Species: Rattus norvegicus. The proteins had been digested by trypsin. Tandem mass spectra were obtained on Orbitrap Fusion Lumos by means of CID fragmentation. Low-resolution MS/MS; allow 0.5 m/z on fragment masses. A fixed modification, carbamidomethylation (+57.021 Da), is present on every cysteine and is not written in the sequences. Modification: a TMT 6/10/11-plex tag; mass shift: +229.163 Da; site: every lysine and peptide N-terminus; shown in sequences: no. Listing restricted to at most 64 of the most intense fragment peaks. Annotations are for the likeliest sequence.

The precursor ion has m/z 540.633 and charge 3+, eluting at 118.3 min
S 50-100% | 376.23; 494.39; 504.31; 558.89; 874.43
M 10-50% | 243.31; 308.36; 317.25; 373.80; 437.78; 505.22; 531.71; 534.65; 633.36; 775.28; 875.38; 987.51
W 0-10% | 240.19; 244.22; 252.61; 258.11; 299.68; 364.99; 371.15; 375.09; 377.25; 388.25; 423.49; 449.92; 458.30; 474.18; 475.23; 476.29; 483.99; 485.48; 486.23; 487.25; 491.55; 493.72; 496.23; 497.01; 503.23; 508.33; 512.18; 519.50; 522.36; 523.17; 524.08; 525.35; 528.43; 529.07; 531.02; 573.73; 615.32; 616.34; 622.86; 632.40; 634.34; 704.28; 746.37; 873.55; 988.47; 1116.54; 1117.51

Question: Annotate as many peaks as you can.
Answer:
376.23: y1
504.31: y2
252.61: y2++
633.36: y3
317.25: y3++
746.37: y4
373.80: y4++
775.28: b5
388.25: b5++
874.43: b6
437.78: b6++
987.51: b7
494.39: b7++
1116.54: b8
558.89: b8++
622.86: b9++
487.25: y2-NH3
615.32: y3-H2O
616.34: y3-NH3
308.36: y3-H2O++
503.23: a3
534.65: precursor-H2O+++
377.25: y1 iso1
505.22: y2 iso1
634.34: y3 iso1
875.38: b6 iso1
988.47: b7 iso1
1117.51: b8 iso1

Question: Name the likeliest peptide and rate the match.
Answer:
- ATEEDVLEQK [0.99]

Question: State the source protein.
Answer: Antithrombin-III (rCG_45963, A6ID68), residues 31 to 40; the same sequence is also encoded elsewhere (other genes: 1).

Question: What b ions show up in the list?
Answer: b5, b6, b7, b8 and b9.

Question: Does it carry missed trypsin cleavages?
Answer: No.